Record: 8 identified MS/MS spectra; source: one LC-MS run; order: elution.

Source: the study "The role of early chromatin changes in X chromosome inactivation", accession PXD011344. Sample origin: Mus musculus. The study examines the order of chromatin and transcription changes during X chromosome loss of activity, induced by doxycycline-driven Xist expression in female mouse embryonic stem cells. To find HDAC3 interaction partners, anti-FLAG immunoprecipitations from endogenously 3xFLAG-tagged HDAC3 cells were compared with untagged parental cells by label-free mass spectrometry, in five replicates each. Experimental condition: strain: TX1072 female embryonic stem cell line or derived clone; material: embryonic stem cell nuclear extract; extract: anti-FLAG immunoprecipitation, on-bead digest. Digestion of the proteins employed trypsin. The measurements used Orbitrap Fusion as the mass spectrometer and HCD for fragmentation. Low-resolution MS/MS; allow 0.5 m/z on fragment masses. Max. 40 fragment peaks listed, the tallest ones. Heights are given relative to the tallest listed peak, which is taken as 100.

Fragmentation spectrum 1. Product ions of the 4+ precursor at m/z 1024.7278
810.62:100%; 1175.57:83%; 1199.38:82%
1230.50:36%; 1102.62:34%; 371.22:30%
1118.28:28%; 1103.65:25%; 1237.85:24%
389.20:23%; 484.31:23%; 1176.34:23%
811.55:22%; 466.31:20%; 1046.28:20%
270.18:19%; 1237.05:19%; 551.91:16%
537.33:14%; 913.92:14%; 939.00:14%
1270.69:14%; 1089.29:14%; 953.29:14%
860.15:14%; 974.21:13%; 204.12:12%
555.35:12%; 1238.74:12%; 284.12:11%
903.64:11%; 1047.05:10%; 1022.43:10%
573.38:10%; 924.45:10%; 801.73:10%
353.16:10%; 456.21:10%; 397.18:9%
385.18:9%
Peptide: STVTLAGDSEAEDCAGDWRADVGAVPEGSFPSTYKEHLK - highly likely, 90%
Modified residues: none; Mass error: +0.4 ppm; Protein match: Protein Shroom2 (Shroom2, A2ALU4); Organism: Mus musculus; Precursor neutral mass: 4094.882 Da
Explained peaks:
810.62:100% y14^2; 1175.57:83% y33^3; 1199.38:82% unassigned
1230.50:36% unassigned; 1102.62:34% y9; 371.22:30% b4-18
1118.28:28% unassigned; 1103.65:25% y9 iso1; 1237.85:24% y22^2
389.20:23% b4; 484.31:23% b5-18; 1176.34:23% unassigned
811.55:22% unassigned; 466.31:20% unassigned; 1046.28:20% unassigned
270.18:19% b3-18; 1237.05:19% unassigned; 551.91:16% y9^2
537.33:14% unassigned; 913.92:14% unassigned; 939.00:14% unassigned
1270.69:14% unassigned; 1089.29:14% unassigned; 953.29:14% unassigned
860.15:14% y15^2; 974.21:13% unassigned; 204.12:12% unassigned
555.35:12% b6-18; 1238.74:12% unassigned; 284.12:11% unassigned
903.64:11% unassigned; 1047.05:10% unassigned; 1022.43:10% unassigned
573.38:10% b6; 924.45:10% unassigned; 801.73:10% unassigned
353.16:10% unassigned; 456.21:10% unassigned; 397.18:9% y3
385.18:9% unassigned

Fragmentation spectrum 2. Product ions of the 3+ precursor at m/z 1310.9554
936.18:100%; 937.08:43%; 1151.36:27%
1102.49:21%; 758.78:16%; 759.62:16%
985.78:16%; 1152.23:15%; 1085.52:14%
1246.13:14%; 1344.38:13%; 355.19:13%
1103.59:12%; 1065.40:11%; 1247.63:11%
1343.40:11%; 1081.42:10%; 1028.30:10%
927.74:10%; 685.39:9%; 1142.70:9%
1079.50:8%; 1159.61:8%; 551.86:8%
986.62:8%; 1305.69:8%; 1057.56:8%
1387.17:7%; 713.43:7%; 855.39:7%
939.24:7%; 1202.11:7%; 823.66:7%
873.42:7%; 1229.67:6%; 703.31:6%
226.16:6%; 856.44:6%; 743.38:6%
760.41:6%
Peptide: EVGCSNLGISQASPSSLPSFVPQEPTSEPEYHSSNLR - highly likely, 90%
Modified residues: none; Mass error: +1.7 ppm; Protein match: Centrosome-associated protein ALMS1 (Alms1, Q8K4E0); Organism: Mus musculus; Precursor neutral mass: 3929.844 Da
Explained peaks:
936.18:100% y16^2; 937.08:43% unassigned; 1151.36:27% y20^2
1102.49:21% y9 or y19^2; 758.78:16% y13^2; 759.62:16% unassigned
985.78:16% unassigned; 1152.23:15% unassigned; 1085.52:14% y9-17
1246.13:14% unassigned; 1344.38:13% unassigned; 355.19:13% unassigned
1103.59:12% unassigned; 1065.40:11% unassigned; 1247.63:11% b25-18^2
1343.40:11% b14 or y24^2; 1081.42:10% unassigned; 1028.30:10% unassigned
927.74:10% unassigned; 685.39:9% unassigned; 1142.70:9% unassigned
1079.50:8% b22^2; 1159.61:8% b12; 551.86:8% y9^2
986.62:8% unassigned; 1305.69:8% unassigned; 1057.56:8% unassigned
1387.17:7% unassigned; 713.43:7% y6; 855.39:7% unassigned
939.24:7% unassigned; 1202.11:7% unassigned; 823.66:7% y14^2
873.42:7% b9; 1229.67:6% unassigned; 703.31:6% b7
226.16:6% unassigned; 856.44:6% unassigned; 743.38:6% b8-17
760.41:6% unassigned

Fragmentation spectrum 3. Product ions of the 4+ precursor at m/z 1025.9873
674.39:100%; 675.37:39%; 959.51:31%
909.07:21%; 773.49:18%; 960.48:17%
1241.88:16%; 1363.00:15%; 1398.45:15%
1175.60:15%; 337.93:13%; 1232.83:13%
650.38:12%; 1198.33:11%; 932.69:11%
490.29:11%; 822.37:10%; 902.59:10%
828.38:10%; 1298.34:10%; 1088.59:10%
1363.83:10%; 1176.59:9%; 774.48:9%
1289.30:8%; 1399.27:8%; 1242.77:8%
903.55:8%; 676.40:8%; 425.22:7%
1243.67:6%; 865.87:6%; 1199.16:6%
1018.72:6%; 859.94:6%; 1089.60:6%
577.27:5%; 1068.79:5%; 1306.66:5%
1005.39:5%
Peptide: LSHSPQPPNLGDPVEHLSETSGDSLEAMSEGEVPSPFAR - highly likely, 90%
Modified residues: none; Mass error: +3.2 ppm; Precursor neutral mass: 4099.920 Da
Explained peaks:
674.39:100% y6; 675.37:39% y6 iso1; 959.51:31% y9
909.07:21% b26^3; 773.49:18% y7; 960.48:17% y9 iso1
1241.88:16% b24^2; 1363.00:15% b26^2; 1398.45:15% b27^2
1175.60:15% y11; 337.93:13% y6^2; 1232.83:13% b24-18^2
650.38:12% b6; 1198.33:11% b23^2; 932.69:11% b27^3
490.29:11% y4; 822.37:10% unassigned; 902.59:10% y8
828.38:10% b24^3; 1298.34:10% b25^2; 1088.59:10% y10
1363.83:10% unassigned; 1176.59:9% y11 iso1; 774.48:9% y7 iso1
1289.30:8% b25-18^2; 1399.27:8% unassigned; 1242.77:8% unassigned
903.55:8% unassigned; 676.40:8% unassigned; 425.22:7% b4
1243.67:6% b12; 865.87:6% b25^3; 1199.16:6% unassigned
1018.72:6% unassigned; 859.94:6% unassigned; 1089.60:6% unassigned
577.27:5% y5; 1068.79:5% b20^2; 1306.66:5% y12
1005.39:5% unassigned

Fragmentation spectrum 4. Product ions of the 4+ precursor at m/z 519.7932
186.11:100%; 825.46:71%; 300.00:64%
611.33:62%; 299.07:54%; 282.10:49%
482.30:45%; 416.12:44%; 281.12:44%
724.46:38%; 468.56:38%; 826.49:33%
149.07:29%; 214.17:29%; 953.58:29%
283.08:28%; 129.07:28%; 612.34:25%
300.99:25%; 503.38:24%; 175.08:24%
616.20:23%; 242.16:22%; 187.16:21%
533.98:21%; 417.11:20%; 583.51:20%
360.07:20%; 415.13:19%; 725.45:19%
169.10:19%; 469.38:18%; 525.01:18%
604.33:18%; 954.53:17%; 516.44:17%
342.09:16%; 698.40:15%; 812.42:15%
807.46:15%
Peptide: NVQDIKNVVLQTLEGHLR - almost certain, 99%
Modified residues: none; Mass error: -2.4 ppm; Protein match: Flotillin-2 (Flot2, Q60634); Organism: Mus musculus; Precursor neutral mass: 2075.144 Da
Explained peaks:
186.11:100% a2; 825.46:71% y7; 300.00:64% unassigned
611.33:62% y5; 299.07:54% unassigned; 282.10:49% unassigned
482.30:45% y4; 416.12:44% unassigned; 281.12:44% unassigned
724.46:38% y6; 468.56:38% unassigned; 826.49:33% unassigned
149.07:29% unassigned; 214.17:29% b2; 953.58:29% y8
283.08:28% unassigned; 129.07:28% unassigned; 612.34:25% y5 iso1
300.99:25% unassigned; 503.38:24% unassigned; 175.08:24% y1
616.20:23% unassigned; 242.16:22% unassigned; 187.16:21% unassigned
533.98:21% y9^2; 417.11:20% unassigned; 583.51:20% y10^2
360.07:20% unassigned; 415.13:19% unassigned; 725.45:19% y6 iso1
169.10:19% unassigned; 469.38:18% unassigned; 525.01:18% y9-18^2
604.33:18% unassigned; 954.53:17% y8 iso1; 516.44:17% unassigned
342.09:16% b3; 698.40:15% b6; 812.42:15% b7
807.46:15% y7-18

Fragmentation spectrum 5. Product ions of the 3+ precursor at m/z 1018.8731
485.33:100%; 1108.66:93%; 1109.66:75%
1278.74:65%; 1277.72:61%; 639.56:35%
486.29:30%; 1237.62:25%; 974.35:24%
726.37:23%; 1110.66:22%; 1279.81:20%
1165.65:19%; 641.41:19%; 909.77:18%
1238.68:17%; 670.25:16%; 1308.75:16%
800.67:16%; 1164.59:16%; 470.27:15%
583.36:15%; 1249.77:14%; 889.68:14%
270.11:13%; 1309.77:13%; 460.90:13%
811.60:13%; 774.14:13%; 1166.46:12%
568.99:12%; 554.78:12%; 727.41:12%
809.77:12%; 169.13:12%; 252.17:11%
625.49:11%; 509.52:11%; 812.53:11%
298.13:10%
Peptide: WQRPASPPPFLPATAEAEPAEGLGVPGLAK - highly likely, 90%
Modified residues: none; Mass error: +0.0 ppm; Protein match: Taperin (Tprn, A2AI08); Organism: Mus musculus; Precursor neutral mass: 3053.597 Da
Explained peaks:
485.33:100% y5; 1108.66:93% y12; 1109.66:75% y12 iso1
1278.74:65% unassigned; 1277.72:61% b11; 639.56:35% b11^2
486.29:30% y5 iso1; 1237.62:25% y13; 974.35:24% b18^2
726.37:23% b6; 1110.66:22% unassigned; 1279.81:20% unassigned
1165.65:19% unassigned; 641.41:19% y7; 909.77:18% b17^2
1238.68:17% y13 iso1; 670.25:16% unassigned; 1308.75:16% y14
800.67:16% b15-18^2; 1164.59:16% b10; 470.27:15% unassigned
583.36:15% unassigned; 1249.77:14% unassigned; 889.68:14% y19^2
270.11:13% unassigned; 1309.77:13% y14 iso1; 460.90:13% b8^2
811.60:13% y9; 774.14:13% b14^2; 1166.46:12% unassigned
568.99:12% unassigned; 554.78:12% y12^2; 727.41:12% b6 iso1
809.77:12% b15^2; 169.13:12% unassigned; 252.17:11% unassigned
625.49:11% unassigned; 509.52:11% b9^2; 812.53:11% unassigned
298.13:10% b2-17

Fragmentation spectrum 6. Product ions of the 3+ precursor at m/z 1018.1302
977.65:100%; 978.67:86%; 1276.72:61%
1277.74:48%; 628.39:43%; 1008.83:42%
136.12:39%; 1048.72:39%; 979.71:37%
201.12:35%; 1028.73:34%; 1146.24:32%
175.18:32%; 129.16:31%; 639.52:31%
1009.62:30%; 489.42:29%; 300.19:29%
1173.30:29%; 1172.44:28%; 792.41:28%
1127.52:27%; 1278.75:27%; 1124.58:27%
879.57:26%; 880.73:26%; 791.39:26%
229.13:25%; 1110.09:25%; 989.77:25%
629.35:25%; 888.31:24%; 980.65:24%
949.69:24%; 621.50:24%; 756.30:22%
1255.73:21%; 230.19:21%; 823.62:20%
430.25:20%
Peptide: MDCQECPEGYRVTYTPMAPGSYLISIK - highly likely, 90%
Modified residues: none; Mass error: -5.3 ppm; Protein match: Filamin-A (Flna, Q8BTM8); Organism: Mus musculus; Precursor neutral mass: 3051.369 Da
Explained peaks:
977.65:100% y9; 978.67:86% unassigned; 1276.72:61% y12
1277.74:48% y12 iso1; 628.39:43% unassigned; 1008.83:42% unassigned
136.12:39% Imm-Y; 1048.72:39% y10; 979.71:37% unassigned
201.12:35% unassigned; 1028.73:34% unassigned; 1146.24:32% unassigned
175.18:32% unassigned; 129.16:31% y1-18; 639.52:31% unassigned
1009.62:30% unassigned; 489.42:29% y9^2; 300.19:29% unassigned
1173.30:29% unassigned; 1172.44:28% y21^2; 792.41:28% unassigned
1127.52:27% unassigned; 1278.75:27% unassigned; 1124.58:27% unassigned
879.57:26% unassigned; 880.73:26% unassigned; 791.39:26% unassigned
229.13:25% b2-18; 1110.09:25% unassigned; 989.77:25% unassigned
629.35:25% unassigned; 888.31:24% unassigned; 980.65:24% unassigned
949.69:24% unassigned; 621.50:24% unassigned; 756.30:22% unassigned
1255.73:21% unassigned; 230.19:21% unassigned; 823.62:20% y7
430.25:20% unassigned

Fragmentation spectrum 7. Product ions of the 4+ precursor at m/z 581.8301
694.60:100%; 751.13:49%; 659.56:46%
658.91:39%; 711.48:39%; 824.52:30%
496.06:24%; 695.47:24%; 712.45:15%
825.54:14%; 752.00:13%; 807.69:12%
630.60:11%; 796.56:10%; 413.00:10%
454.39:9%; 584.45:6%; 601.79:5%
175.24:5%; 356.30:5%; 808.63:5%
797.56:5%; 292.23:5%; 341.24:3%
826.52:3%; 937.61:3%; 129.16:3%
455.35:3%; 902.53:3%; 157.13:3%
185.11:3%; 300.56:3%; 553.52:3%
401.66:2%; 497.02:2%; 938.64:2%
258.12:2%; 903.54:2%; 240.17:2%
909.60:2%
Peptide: RLALEQLLAGGPDAWAAFLRR - almost certain, 99%
Modified residues: none; Mass error: -0.0 ppm; Protein match: Protein FAM83D (Fam83d, Q9D7I8); Organism: Mus musculus; Precursor neutral mass: 2323.291 Da
Explained peaks:
694.60:100% y13^2; 751.13:49% y14^2; 659.56:46% unassigned
658.91:39% y12^2; 711.48:39% b6; 824.52:30% b7
496.06:24% y8^2 or b9-18^2; 695.47:24% unassigned; 712.45:15% b6 iso1
825.54:14% b7 iso1; 752.00:13% unassigned; 807.69:12% y15^2
630.60:11% y11^2; 796.56:10% b15^2 or a7; 413.00:10% b7^2
454.39:9% b4; 584.45:6% unassigned; 601.79:5% unassigned
175.24:5% y1; 356.30:5% b6^2; 808.63:5% unassigned
797.56:5% unassigned; 292.23:5% b5^2; 341.24:3% b3
826.52:3% unassigned; 937.61:3% b8; 129.16:3% a1
455.35:3% b4 iso1; 902.53:3% y7-17; 157.13:3% y1-18
185.11:3% unassigned; 300.56:3% unassigned; 553.52:3% unassigned
401.66:2% unassigned; 497.02:2% unassigned; 938.64:2% b8 iso1
258.12:2% unassigned; 903.54:2% unassigned; 240.17:2% unassigned
909.60:2% unassigned

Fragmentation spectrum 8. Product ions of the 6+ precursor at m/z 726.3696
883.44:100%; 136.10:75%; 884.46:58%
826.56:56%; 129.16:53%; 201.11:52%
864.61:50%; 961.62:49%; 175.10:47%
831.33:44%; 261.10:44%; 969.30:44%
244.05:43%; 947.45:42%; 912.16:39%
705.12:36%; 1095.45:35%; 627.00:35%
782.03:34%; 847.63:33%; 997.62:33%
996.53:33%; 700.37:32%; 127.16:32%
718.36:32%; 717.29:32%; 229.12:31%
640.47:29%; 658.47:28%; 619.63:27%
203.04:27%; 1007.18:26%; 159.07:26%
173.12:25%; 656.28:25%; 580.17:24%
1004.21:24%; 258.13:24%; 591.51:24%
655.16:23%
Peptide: AMEVDERPTEQYSDIGGLDKQIQELVEAIVLPMNHKEK - highly likely, 90%
Modified residues: none; Mass error: +1.6 ppm; Protein match: 26S proteasome regulatory subunit 6A (Psmc3, O88685); Organism: Mus musculus; Precursor neutral mass: 4352.174 Da
Explained peaks:
883.44:100% y7; 136.10:75% Imm-Y; 884.46:58% y7 iso1
826.56:56% b14^2; 129.16:53% y1-18; 201.11:52% unassigned
864.61:50% unassigned; 961.62:49% unassigned; 175.10:47% a2
831.33:44% b7; 261.10:44% unassigned; 969.30:44% unassigned
244.05:43% unassigned; 947.45:42% unassigned; 912.16:39% unassigned
705.12:36% y12^2; 1095.45:35% y9; 627.00:35% unassigned
782.03:34% unassigned; 847.63:33% unassigned; 997.62:33% unassigned
996.53:33% y8; 700.37:32% unassigned; 127.16:32% unassigned
718.36:32% unassigned; 717.29:32% unassigned; 229.12:31% unassigned
640.47:29% y11^2; 658.47:28% unassigned; 619.63:27% unassigned
203.04:27% b2; 1007.18:26% unassigned; 159.07:26% unassigned
173.12:25% unassigned; 656.28:25% unassigned; 580.17:24% b10^2
1004.21:24% unassigned; 258.13:24% y2-18; 591.51:24% unassigned
655.16:23% y5